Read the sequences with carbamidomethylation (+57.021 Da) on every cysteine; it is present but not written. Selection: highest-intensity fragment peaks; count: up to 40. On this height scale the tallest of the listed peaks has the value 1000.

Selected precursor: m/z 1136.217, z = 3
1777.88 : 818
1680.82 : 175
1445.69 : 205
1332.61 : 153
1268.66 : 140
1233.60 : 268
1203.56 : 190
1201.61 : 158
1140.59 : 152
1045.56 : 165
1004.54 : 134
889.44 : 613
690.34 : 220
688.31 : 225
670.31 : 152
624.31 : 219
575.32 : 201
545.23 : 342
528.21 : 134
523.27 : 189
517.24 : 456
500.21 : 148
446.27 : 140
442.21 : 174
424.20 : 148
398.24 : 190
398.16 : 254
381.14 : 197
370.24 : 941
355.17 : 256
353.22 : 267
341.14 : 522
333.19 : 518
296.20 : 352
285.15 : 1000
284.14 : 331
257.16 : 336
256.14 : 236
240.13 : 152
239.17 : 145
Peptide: GGIGLPNEGFPWASVM[+15.9949]PPWEQHLTVDEIWK
Assignment confidence: 0.90
Mods: oxidation on M16
Theoretical neutral mass: 3405.6492 Da
Intensity explained: 62%
Protein: Putative monohem cytochrome c (NITMOv2_3641, A0A0K2GGE8)
Residues: 299-328
Species: Nitrospira moscoviensis
Precursor neutral mass: 3405.629 Da
Residues the ladder does not order: G1-G4, P6-M16, P18-E20, H22-V25, W29-K30
Ion assignments: 285.15: b4, 370.24: a5, 1777.88: y14, 889.44: y14^2+, 341.14: internal-PNE, 333.19: y2, 545.23: internal-PNEGF, 257.16: a4, 355.17: internal-PWA, 398.16: internal-PNEG, 688.31: internal-PWASVM[+15.9949], 690.34: y5, 575.32: y4, 398.24: b5, 1680.82: y13, 442.21: internal-PWAS, 1140.59: y9, 1268.66: y10, 446.27: y3

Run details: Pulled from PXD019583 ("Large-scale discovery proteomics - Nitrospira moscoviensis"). The specimen is from Nitrospira moscoviensis. Experimental condition: run type: fraction series; strain: M-1; genome: NZ_CP011801.1; material: cells; medium: NOB mineral salts medium with nitrite; setting: membrane bioreactor, steady state; extract: soluble protein fraction, high pH reversed-phase fractionated; fraction: high pH fraction 8. Proteins were digested with trypsin. Instrument | Q Exactive.